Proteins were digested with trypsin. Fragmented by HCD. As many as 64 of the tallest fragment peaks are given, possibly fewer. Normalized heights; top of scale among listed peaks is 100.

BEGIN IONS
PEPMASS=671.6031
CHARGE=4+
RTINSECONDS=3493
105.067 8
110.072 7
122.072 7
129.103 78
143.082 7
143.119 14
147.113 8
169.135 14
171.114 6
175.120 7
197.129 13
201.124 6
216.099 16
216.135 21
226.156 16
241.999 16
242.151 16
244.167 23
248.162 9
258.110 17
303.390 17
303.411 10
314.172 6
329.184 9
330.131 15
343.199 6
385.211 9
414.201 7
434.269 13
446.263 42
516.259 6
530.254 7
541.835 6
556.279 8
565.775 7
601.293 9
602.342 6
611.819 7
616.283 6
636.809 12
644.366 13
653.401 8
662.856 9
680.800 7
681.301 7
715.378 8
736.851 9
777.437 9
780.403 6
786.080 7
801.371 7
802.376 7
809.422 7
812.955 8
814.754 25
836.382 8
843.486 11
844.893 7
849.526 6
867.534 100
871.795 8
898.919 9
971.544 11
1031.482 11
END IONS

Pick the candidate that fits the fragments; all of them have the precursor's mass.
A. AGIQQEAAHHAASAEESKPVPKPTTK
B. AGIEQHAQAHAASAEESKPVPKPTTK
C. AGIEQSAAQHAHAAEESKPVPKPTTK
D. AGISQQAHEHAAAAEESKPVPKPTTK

Answer: D (AGISQQAHEHAAAAEESKPVPKPTTK). Count of matched b and y ions: 12 for A, 12 for B, 13 for C and 18 for D.

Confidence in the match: firm
What each peak is: 110.072 [immonium H]; 129.103 [y(1)-H2O]; 143.082 [internal AA]; 143.119 [internal GI-CO]; 147.113 [y(1)]; 169.135 [internal PV-CO]; 171.114 [internal GI]; 197.129 [internal PV]; 201.124 [internal IS]; 216.099 [internal SQ]; 216.135 [internal SK]; 226.156 [internal KP]; 242.151 [b(3)]; 248.162 [y(2)]; 329.184 [b(4)]; 330.131 [internal AEE]; 434.269 [y(8)++]; 446.263 [y(4)]; 530.254 [b(10)++]; 541.835 [y(10)++]; 565.775 [b(11)++]; 601.293 [b(12)++]; 636.809 [b(13)++]; 653.401 [y(6)-H2O]; 736.851 [b(15)++]; 777.437 [y(15)++]; 801.371 [b(16)++]; 812.955 [y(16)++]; 814.754 [y(23)+++]; 836.382 [b(17)-NH3++]; 844.893 [b(17)++]; 849.526 [y(8)-H2O]; 867.534 [y(8)]